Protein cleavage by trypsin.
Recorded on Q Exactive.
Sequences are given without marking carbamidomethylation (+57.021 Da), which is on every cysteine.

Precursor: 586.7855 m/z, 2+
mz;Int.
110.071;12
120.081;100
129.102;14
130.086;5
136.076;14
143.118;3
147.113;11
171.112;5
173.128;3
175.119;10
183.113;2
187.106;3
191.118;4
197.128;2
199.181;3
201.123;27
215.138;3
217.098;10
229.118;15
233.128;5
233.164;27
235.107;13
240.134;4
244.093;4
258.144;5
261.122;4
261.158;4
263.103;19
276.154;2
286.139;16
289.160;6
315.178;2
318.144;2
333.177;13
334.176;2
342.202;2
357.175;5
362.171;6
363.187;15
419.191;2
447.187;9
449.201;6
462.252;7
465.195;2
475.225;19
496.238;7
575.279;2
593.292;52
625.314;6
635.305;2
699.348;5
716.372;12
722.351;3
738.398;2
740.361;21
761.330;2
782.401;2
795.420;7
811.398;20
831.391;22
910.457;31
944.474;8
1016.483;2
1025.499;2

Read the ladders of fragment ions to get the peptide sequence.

With m/z 586.7855 and charge 2+, the precursor has a neutral mass of 1171.556 Da.

y ladder (C-terminus first), start = water + proton (19.018):
y1 147.113: +128.095 = K
y2 276.154: +129.041 = E
y3 333.177: +57.023 = G
y4 496.238: +163.061 = Y
y5 593.292: +97.054 = P
y6 740.361: +147.069 = F
y7 811.398: +71.037 = A
y8 910.457: +99.059 = V
y9 1025.499: +115.042 = D
Subtract the last y ion from the whole peptide (MH+): 147.06 = F

b series, read from the N-terminus, beginning at a proton (1.007):
b2 263.103: +262.096 = tentatively D + F, or M + M, order unknown
b3 362.171: +99.068 = V

The peptide matched here is FDVAFPYGEK; its mass is calculated as 1171.555 Da.

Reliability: 99%
Peaks accounted for: imm. F (120.081) | y1-H2O (129.102) | y1-NH3 (130.086) | imm. Y (136.076) | int VA-CO (143.118) | y1 (147.113) | int VA (171.112) | int PY-CO (233.128) | a2 (235.107) | y2-H2O (258.144) | int PY (261.122) | b2 (263.103) | y2 (276.154) | int DVA (286.139) | int PYG (318.144) | y3 (333.177) | a3 (334.176) | b3 (362.171) | int PYGE (447.187) | y4 (496.238) | y5-H2O (575.279) | y5 (593.292) | y6-H2O (722.351) | y6 (740.361) | y7 (811.398) | y8 (910.457) | y9 (1025.499)
Looks chimeric with: DLLDQIGEGGR, 2+, precursor 586.80. Ions: y1 (175.119) | b2 (229.118) | y3 (289.160) | b3 (342.202) | y5 (475.225) | y7 (716.372) | y8 (831.391) | y9 (944.474)